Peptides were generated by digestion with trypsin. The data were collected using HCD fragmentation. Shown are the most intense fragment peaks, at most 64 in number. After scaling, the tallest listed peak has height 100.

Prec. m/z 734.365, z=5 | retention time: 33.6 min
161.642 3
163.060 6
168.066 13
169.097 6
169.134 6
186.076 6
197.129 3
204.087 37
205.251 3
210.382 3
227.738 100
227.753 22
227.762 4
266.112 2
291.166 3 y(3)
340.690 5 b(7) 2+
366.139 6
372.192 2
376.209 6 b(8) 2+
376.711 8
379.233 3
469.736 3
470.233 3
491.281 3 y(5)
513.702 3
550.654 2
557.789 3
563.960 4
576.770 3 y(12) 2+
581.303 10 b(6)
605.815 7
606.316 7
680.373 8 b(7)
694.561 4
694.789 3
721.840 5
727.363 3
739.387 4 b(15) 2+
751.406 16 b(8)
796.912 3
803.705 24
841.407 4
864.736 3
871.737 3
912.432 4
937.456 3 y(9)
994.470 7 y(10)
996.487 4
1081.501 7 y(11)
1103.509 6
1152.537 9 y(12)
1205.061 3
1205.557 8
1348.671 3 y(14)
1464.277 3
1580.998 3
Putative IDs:
* HVSSVAVAPVTSENVNPASSGITDPVASGDTETLSSGK | good
Modified residues: none; Intensity explained: 20%; Measured neutral mass: 3666.789 Da; Stretches of unproven order: H1-A6, P9-V15, N16-D24, P25-V26, D30-T33, L34-S35, S36-K38